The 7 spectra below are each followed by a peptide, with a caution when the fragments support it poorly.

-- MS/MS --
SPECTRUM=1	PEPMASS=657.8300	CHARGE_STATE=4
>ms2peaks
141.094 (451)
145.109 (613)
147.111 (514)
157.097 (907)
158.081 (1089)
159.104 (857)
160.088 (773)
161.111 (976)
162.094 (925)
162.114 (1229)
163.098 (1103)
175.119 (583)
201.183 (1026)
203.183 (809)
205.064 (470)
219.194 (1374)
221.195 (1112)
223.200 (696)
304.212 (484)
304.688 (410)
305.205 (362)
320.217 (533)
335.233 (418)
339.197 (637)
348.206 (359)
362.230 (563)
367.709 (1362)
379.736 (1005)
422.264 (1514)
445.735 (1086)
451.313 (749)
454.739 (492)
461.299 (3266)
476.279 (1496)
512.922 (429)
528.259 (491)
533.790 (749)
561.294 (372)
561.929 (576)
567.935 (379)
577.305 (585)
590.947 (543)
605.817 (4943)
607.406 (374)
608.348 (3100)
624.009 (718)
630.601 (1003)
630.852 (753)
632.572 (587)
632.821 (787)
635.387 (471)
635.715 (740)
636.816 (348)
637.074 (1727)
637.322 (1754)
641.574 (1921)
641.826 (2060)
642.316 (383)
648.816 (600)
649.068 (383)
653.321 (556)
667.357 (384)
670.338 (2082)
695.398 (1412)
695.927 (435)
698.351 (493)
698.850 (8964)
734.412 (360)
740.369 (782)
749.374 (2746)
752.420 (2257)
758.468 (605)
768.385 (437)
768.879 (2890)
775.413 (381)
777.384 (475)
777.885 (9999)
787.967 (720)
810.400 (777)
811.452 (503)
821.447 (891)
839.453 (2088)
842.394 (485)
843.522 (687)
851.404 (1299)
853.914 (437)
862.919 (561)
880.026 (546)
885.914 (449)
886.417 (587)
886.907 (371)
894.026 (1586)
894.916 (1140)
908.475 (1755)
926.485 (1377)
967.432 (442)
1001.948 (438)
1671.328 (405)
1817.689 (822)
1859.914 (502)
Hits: {"(itraq8)-GVFSGSSM(ox)GTGEGSDQSEK(itraq8)R with an M+1 precursor": "high, 99%"}
Modified residues: an iTRAQ 8-plex tag on the N-terminus, oxidation on M8 and an iTRAQ 8-plex tag on K19
Bond coverage: 16 of 19
Precursor neutral mass: 2627.291 Da (M+1 peak)
Annotated peaks: 777.885 is y12^2, 698.850 is y10^2, 605.817 is y8^2, 461.299 is b2, 768.879 is y12-H2O^2, 749.374 is y11^2, 752.420 is b5, 839.453 is b6, 670.338 is y9^2, 641.826 is parent-CH4SO^4 M+1, 641.574 is parent-CH4SO^4, 908.475 is b7-H2O, 476.279 is y5^2, 695.398 is b4, 926.485 is b7, 851.404 is y13^2, 894.916 is y14^2, 821.447 is b6-H2O, 740.369 is y11-H2O^2, 533.790 is y6^2, 886.417 is y14-H2O^2 M+1, 577.305 is y7^2, 175.119 is y1, 362.230 is b1, 862.919 is y14-CH4SO^2, 653.321 is parent-NH3^4, 811.452 is a6, 842.394 is y13-H2O^2, 304.212 is y2^2, 205.064 is internal-M(ox)G, 885.914 is y14-H2O^2, 1001.948 is y17-NH3^2, 567.935 is y13^3, 886.907 is y14-H2O^2 M+2, 734.412 is b5-H2O

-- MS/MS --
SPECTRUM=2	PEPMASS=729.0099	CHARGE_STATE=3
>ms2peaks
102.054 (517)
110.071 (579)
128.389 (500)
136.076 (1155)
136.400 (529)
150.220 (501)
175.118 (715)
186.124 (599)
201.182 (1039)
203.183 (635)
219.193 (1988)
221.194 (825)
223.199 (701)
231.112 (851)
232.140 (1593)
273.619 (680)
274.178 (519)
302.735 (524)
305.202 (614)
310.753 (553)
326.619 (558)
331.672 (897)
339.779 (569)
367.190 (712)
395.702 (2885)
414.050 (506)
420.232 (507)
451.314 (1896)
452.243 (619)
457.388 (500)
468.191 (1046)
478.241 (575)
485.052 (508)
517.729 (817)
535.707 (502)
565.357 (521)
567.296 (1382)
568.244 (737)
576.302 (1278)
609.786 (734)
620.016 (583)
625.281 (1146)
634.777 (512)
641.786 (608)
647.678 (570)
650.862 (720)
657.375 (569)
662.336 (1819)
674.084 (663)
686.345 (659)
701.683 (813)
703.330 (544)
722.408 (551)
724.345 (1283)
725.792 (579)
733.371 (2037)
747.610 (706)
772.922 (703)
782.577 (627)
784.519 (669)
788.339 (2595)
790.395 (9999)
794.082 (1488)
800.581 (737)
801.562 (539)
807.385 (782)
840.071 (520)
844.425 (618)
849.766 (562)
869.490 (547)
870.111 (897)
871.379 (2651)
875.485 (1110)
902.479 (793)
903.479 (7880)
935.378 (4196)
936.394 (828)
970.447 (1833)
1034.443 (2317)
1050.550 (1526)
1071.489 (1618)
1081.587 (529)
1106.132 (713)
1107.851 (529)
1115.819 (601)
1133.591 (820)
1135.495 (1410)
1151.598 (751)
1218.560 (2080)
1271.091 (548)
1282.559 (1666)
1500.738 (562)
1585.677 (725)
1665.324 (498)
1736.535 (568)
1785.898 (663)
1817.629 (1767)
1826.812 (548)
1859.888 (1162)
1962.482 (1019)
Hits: {"(itraq8)-DAGNAGIFTVM(ox)YM(ox)M(ox)VGR": "high, 99%"}
Modified residues: an iTRAQ 8-plex tag on the N-terminus, oxidation on M11, oxidation on M13 and oxidation on M14
Bond coverage: 13 of 16
Precursor neutral mass: 2184.008 Da
Annotated peaks: 790.395 is b6, 903.479 is b7, 935.378 is y7, 871.379 is y7-CH4SO, 788.339 is y6, 1034.443 is y8, 1218.560 is y10-CH4SO, 733.371 is b5, 970.447 is y8-CH4SO, 662.336 is b4, 1282.559 is y10, 1071.489 is y9-CH4SO, 232.140 is y2, 1050.550 is b8, 1135.495 is y9, 724.345 is y6-CH4SO, 136.076 is Imm-Y, 625.281 is y5, 875.485 is a7, 468.191 is y7^2, 231.112 is y4-NH3^2, 936.394 is y7 M+1, 1133.591 is b9-H2O, 517.729 is y8^2, 1151.598 is b9, 568.244 is y9^2, 609.786 is y10-CH4SO^2, 175.118 is y1, 641.786 is y10^2, 478.241 is y4, 420.232 is b1

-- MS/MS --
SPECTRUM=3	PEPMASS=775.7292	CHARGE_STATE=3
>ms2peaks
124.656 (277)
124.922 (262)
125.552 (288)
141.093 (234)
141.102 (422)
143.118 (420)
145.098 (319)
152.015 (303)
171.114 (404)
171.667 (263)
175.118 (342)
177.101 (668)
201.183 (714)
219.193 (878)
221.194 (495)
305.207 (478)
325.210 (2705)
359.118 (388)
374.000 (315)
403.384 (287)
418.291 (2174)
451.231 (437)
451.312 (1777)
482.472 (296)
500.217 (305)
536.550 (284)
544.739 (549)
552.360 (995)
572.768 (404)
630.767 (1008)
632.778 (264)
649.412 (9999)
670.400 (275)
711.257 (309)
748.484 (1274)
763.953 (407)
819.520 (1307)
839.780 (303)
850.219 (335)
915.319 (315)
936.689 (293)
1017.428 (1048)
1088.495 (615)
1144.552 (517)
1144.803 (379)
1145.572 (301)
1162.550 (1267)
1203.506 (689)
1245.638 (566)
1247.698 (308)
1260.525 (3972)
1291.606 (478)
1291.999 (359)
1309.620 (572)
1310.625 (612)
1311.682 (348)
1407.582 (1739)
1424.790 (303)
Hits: {"(itraq8)-LSS(ph)ETDADGFVAVPTK(itraq8)": "low, 45%", "(itraq8)-LSSET(ph)DADGFVAVPTK(itraq8)": "very low, 25%", "(itraq8)-LS(ph)SETDADGFVAVPTK(itraq8)": "very low, 25%"}
These differ only in where the modification sits.
Precursor neutral mass: 2324.166 Da
Annotated peaks, taking the likeliest candidate: 649.412 is y3, 1260.525 is b9, 325.210 is y3^2, 418.291 is b1, 451.312 is y1, 1407.582 is b10, 819.520 is y5, 748.484 is y4, 1162.550 is b9-H3PO4, 1017.428 is b6, 552.360 is y2, 1203.506 is b8, 1088.495 is b7, 1310.625 is b10-H3PO4 M+1, 1309.620 is b10-H3PO4, 305.207 is tag ion, 143.118 is internal-VA-CO, 171.114 is internal-VA, 359.118 is internal-DADG

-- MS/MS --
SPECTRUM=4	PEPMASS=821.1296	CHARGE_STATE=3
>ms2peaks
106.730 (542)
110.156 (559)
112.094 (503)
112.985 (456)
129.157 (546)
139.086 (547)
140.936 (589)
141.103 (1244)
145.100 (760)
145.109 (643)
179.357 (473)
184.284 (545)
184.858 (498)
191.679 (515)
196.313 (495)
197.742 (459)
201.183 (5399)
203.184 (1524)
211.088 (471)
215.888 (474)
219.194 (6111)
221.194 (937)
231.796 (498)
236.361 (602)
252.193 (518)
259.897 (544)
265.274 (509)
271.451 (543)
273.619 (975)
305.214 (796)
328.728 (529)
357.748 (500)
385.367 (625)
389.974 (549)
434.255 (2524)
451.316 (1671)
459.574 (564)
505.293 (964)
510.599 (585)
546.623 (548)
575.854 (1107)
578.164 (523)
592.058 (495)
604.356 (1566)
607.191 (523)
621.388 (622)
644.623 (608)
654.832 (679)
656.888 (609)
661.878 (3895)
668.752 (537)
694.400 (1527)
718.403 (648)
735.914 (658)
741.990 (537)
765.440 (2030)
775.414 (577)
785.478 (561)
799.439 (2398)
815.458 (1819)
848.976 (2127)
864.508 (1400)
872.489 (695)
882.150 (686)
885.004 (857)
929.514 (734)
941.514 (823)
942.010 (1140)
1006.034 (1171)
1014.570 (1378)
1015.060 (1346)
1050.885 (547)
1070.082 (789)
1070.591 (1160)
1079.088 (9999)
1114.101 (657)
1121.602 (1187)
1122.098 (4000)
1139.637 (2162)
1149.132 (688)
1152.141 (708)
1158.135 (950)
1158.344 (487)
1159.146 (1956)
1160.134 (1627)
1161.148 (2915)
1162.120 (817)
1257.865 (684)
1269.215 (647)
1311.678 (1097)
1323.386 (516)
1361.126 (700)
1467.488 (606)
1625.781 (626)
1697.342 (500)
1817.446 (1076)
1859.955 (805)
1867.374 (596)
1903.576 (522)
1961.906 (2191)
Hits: {"(itraq8)-EAVNK(itraq8)GDFGAVANEK(itraq8)": "high, 99%"}
Modified residues: an iTRAQ 8-plex tag on the N-terminus, an iTRAQ 8-plex tag on K5 and an iTRAQ 8-plex tag on K15
Bond coverage: 11 of 14
Precursor neutral mass: 2460.367 Da
Annotated peaks: 661.878 is b7^2, 434.255 is b1, 799.439 is b10^2, 1139.637 is y8, 848.976 is b11^2, 765.440 is y4, 815.458 is parent-NH3^3, 451.316 is y1, 604.356 is b3, 694.400 is y3, 864.508 is y5, 1014.570 is y14^2, 1015.060 is y14^2 M+1, 1006.034 is b14^2, 942.010 is b13^2 M+1, 575.854 is b5^2, 1311.678 is y10, 505.293 is b2, 941.514 is b13^2, 305.214 is tag ion, 929.514 is y12^2, 872.489 is y11^2, 718.403 is b4

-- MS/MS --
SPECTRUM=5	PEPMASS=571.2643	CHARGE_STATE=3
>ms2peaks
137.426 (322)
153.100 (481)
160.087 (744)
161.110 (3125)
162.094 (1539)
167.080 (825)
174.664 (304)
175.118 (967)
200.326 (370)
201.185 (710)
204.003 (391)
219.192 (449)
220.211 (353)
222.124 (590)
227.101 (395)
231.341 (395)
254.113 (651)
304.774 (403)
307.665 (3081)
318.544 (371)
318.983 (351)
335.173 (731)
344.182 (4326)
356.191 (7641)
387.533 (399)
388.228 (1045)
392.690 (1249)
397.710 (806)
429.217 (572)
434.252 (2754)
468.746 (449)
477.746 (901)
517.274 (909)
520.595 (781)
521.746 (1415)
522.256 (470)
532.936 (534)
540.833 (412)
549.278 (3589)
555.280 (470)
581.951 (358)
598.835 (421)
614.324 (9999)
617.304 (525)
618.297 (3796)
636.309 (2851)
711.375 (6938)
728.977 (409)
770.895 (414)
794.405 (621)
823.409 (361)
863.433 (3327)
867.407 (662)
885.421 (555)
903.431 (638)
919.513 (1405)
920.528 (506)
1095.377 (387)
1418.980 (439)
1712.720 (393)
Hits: {"(itraq8)-EDSPST(ph)PPEVNR": "fairly high, 95%"}
Modified residues: an iTRAQ 8-plex tag on the N-terminus and phosphorylation on T6
Bond coverage: 8 of 11
Precursor neutral mass: 1710.771 Da
Annotated peaks: 614.324 is y5, 356.191 is y6^2, 711.375 is y6, 618.297 is b3-H2O, 549.278 is b2, 307.665 is y5^2, 636.309 is b3, 434.252 is b1, 388.228 is y3, 175.118 is y1, 517.274 is y4, 397.710 is y7-H3PO4^2, 903.431 is b6-H3PO4, 794.405 is y7-H3PO4, 227.101 is internal-PE

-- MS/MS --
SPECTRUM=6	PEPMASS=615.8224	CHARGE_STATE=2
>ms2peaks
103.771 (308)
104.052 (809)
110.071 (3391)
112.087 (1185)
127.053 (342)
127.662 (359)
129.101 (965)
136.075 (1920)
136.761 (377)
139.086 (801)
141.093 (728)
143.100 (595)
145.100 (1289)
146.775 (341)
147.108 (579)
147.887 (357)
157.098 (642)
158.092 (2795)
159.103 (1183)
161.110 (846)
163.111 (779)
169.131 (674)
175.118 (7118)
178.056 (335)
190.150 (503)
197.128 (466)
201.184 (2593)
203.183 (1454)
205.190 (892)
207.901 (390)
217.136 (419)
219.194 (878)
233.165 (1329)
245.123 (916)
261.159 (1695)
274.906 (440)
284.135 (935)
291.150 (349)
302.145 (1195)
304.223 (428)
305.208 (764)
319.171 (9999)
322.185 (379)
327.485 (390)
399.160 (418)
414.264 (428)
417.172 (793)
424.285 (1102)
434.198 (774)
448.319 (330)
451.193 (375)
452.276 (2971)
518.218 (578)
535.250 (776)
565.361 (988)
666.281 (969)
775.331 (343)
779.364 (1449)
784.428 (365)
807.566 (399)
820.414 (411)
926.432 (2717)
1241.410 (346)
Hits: {"(itraq8)-FLMTDGSR": "high, 99%"}
Modified residues: an iTRAQ 8-plex tag on the N-terminus
Bond coverage: 6 of 7
Precursor neutral mass: 1229.630 Da
Annotated peaks: 319.171 is y3, 175.118 is y1, 452.276 is b1, 158.092 is y1-NH3, 779.364 is y7, 302.145 is y3-NH3, 112.087 is Imm-R-NH3, 424.285 is a1, 565.361 is b2, 666.281 is y6, 245.123 is y2-NH3, 104.052 is Imm-M, 417.172 is y4-NH3, 535.250 is y5, 434.198 is y4, 305.208 is tag ion, 518.218 is y5-NH3

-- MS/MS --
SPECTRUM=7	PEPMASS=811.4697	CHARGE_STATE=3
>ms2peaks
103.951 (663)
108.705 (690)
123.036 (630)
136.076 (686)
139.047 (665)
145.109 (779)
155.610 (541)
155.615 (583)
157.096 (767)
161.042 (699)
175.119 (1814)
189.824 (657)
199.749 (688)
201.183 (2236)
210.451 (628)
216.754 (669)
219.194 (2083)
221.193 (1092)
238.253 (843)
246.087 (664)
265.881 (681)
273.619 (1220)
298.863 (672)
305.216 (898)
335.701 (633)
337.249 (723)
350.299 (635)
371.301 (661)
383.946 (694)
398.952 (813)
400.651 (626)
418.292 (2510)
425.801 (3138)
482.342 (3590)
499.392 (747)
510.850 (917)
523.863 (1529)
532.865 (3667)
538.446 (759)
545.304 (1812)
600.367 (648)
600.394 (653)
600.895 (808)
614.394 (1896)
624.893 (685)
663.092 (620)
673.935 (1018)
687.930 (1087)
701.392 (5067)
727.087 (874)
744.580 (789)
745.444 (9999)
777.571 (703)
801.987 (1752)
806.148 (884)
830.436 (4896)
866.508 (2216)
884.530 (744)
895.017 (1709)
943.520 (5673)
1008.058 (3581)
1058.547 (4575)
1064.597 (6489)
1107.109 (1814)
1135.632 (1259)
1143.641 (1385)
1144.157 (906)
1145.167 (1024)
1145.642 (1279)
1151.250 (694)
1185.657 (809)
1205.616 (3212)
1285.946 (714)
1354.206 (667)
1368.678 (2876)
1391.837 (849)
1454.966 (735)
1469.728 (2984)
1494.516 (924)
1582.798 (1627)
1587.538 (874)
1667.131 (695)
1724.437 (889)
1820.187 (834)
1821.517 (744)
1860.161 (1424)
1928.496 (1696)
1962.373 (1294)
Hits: {"(itraq8)-IK(itraq8)LTYFDIEGVAEAVR": "high, 99%"}
Modified residues: an iTRAQ 8-plex tag on the N-terminus and an iTRAQ 8-plex tag on K2
Bond coverage: 12 of 15
Precursor neutral mass: 2431.387 Da
Annotated peaks: 745.444 is b7^2, 943.520 is y9, 701.392 is y7, 830.436 is y8, 1058.547 is y10, 532.865 is b4^2, 482.342 is b3^2, 1008.058 is y15^2, 1205.616 is y11, 425.801 is b2^2, 1469.728 is y13, 1368.678 is y12, 418.292 is b1, 866.508 is b9^2, 614.394 is b5^2, 175.119 is y1, 545.304 is y5, 801.987 is b8^2, 895.017 is b10^2, 1582.798 is y14, 523.863 is b4-H2O^2, 687.930 is b6^2, 305.216 is tag ion, 157.096 is internal-GV, 136.076 is Imm-Y

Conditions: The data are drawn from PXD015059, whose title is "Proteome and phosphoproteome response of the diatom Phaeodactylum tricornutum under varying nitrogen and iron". The sample derives from Phaeodactylum tricornutum. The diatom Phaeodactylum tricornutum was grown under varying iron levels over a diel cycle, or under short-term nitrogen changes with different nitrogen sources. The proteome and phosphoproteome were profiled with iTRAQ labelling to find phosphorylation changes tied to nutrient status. Which instrument? LTQ Orbitrap Velos.